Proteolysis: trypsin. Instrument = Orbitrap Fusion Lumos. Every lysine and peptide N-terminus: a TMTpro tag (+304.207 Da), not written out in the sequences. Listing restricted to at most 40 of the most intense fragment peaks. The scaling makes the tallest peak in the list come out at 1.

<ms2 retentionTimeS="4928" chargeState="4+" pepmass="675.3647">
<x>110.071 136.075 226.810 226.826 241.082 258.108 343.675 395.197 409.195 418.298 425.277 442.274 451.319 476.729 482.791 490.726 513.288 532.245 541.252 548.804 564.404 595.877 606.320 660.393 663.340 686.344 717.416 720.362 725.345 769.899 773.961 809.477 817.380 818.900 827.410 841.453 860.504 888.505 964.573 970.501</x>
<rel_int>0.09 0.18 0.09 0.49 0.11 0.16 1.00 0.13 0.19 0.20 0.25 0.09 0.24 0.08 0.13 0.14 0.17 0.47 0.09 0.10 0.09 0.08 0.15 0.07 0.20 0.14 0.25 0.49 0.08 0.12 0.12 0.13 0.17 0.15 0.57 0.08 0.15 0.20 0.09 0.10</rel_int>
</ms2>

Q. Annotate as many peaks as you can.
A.
425.28,y4^2
964.57,y5 +N(deam)
482.79,y5^2
595.88,y7^2 +LI
660.39,y8^2 +E
717.42,y9^2 +N
773.96,y10^2 +I
809.48,y11^2 +A
442.27,b1 +H
686.34,b3 +ED
343.68,b3^2
817.38,b4 +M
409.20,b4^2
490.73,b5^2 +Y
541.25,b6^2 +T
532.25,b6-18^2
110.07,imm H
136.08,imm Y

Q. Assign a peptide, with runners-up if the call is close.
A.
  HEDMYTAINELIN(deam)KLER [0.98]

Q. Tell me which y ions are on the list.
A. y4, y5, y7, y8, y9, y10 and y11.

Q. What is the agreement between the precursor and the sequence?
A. That is an error of +0.1 ppm, since the calculated m/z is 675.3646.

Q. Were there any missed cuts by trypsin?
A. 1, after K14.